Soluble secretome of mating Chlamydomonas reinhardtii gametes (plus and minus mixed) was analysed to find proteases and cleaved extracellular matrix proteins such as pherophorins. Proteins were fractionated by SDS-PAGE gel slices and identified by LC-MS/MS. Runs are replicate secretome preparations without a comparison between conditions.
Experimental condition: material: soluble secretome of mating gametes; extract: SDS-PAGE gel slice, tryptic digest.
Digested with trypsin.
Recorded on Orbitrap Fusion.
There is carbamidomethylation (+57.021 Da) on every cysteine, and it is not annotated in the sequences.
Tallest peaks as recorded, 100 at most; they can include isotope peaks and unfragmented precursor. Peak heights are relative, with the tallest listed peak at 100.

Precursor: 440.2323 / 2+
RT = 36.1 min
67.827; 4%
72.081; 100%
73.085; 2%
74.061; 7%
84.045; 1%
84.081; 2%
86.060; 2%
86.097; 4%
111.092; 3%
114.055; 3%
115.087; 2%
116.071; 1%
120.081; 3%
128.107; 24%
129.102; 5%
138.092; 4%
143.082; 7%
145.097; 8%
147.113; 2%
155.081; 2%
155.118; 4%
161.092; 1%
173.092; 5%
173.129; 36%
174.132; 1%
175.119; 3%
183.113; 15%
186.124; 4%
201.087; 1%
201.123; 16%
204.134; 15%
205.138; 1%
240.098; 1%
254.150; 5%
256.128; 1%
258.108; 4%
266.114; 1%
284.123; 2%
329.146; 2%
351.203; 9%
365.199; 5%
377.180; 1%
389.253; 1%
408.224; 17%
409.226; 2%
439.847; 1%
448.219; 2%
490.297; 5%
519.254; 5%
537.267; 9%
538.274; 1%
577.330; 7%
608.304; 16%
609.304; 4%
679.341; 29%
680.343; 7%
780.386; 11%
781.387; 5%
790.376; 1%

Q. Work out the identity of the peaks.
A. 147.113 -> y1; 204.134 -> y2; 351.203 -> y3; 408.224 -> y4; 537.267 -> y5; 608.304 -> y6; 679.341 -> y7; 780.386 -> y8; 201.123 -> b2; 129.102 -> y1-H2O; 186.124 -> y2-H2O; 519.254 -> y5-H2O; 183.113 -> b2-H2O; 254.150 -> b3-H2O; 173.129 -> a2; 115.087 -> AA-CO internal; 143.082 -> AA internal; 145.097 -> TA-CO internal; 155.081 -> TA-H2O internal; 173.092 -> TA internal; 201.087 -> AE internal; 240.098 -> AEG-H2O internal; 258.108 -> AEG internal; 329.146 -> AAEG internal; 72.081 -> immonium V; 74.061 -> immonium T; 84.045 -> immonium E-H2O; 84.081 -> immonium K-NH3; 120.081 -> immonium F; 73.085 -> immonium V isotope; 174.132 -> a2 isotope; 205.138 -> y2 isotope; 409.226 -> y4 isotope; 538.274 -> y5 isotope; 609.304 -> y6 isotope; 680.343 -> y7 isotope; 781.387 -> y8 isotope

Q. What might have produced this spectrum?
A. VTAAEGFGK
Certainty: almost certain

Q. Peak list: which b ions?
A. b2.

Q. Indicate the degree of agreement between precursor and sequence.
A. Referenced to the computed m/z of 440.2322, the error is +0.3 ppm.

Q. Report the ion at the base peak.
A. m/z: 72.081 | Ion: immonium V | Description: the immonium ion of valine

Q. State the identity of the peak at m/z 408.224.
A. Peak m/z 408.224 -> y4: the last 4 residues (GFGK), charge 1+.